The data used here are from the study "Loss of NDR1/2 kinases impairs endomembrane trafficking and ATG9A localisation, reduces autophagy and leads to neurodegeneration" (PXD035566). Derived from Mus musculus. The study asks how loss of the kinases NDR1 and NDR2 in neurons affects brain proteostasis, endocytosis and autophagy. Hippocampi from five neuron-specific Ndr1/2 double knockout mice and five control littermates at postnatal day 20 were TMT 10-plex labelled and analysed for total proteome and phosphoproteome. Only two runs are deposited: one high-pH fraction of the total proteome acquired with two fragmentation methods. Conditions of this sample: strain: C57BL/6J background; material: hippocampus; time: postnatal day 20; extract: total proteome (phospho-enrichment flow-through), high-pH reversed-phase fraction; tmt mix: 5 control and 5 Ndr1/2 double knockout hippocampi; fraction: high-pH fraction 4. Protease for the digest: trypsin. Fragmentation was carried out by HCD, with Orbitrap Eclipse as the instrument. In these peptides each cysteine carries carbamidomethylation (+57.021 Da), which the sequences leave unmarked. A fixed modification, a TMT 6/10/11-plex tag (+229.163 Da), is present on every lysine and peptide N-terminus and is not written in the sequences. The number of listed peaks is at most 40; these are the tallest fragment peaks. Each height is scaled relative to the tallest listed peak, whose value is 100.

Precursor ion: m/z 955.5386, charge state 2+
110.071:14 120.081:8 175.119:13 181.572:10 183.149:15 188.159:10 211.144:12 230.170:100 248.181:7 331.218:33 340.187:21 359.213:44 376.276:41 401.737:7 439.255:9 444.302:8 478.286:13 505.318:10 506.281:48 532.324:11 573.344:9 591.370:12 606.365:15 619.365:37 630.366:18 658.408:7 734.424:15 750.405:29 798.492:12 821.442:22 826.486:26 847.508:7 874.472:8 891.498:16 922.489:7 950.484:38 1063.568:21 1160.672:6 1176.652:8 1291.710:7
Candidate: EFIMAELLQTEK, uncertain or EFIMAELIQTEK, uncertain
Assignments (best match):
120.081,immonium F
230.170,tag ion
331.218,a1
359.213,b1
376.276,y1
478.286,a2
505.318,y2
506.281,b2
591.370,a3
606.365,y3
619.365,b3
734.424,y4
750.405,b4
821.442,b5
847.508,y5
922.489,a6
950.484,b6
1063.568,b7
1160.672,y8
1176.652,b8
1291.710,y9
Probable second peptide in the scan: TLEGPVPLEVIVIDQNDNRPIFR (3+, m/z 955.20): y1 175.119, b2 444.302, y4 532.324, b3 573.344, b4 630.366, b6 826.486